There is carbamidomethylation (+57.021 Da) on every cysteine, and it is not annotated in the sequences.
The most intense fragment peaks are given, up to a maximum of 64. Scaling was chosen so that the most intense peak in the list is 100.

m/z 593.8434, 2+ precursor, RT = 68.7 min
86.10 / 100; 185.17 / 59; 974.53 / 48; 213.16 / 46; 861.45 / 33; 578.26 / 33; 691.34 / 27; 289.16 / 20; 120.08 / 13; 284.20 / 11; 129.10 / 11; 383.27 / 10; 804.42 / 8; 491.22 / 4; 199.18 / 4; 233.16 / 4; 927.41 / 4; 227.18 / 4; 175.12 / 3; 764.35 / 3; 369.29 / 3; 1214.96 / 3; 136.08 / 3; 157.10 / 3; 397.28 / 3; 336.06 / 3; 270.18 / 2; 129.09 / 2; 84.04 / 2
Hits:
1) IVLGLLSSDGGR	high, 99%
Modified residues: none; Calculated mass: 1185.6717 Da; Error: +0.4 ppm; Matched intensity: 88%; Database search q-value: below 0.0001; Precursor neutral mass: 1185.672 Da; Stretches of unproven order: I1-V2, S8-D9
What each peak is: L/I immonium = 86.10, y1 = 175.12, a2 = 185.17, int LL-CO = 199.18, b2 = 213.16, int LL = 227.18, int VLG = 270.18, int LGL = 284.20, y3 = 289.16, b4 = 383.27, y5 = 491.22, y6 = 578.26, y7 = 691.34, y8 = 804.42, y9 = 861.45, y10 = 974.53

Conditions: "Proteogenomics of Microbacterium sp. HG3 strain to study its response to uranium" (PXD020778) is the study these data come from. Sampled organism(s): Microbacterium sp. Recorded for this sample: strain: HG3. Digested with trypsin. The instrument was Q Exactive HF.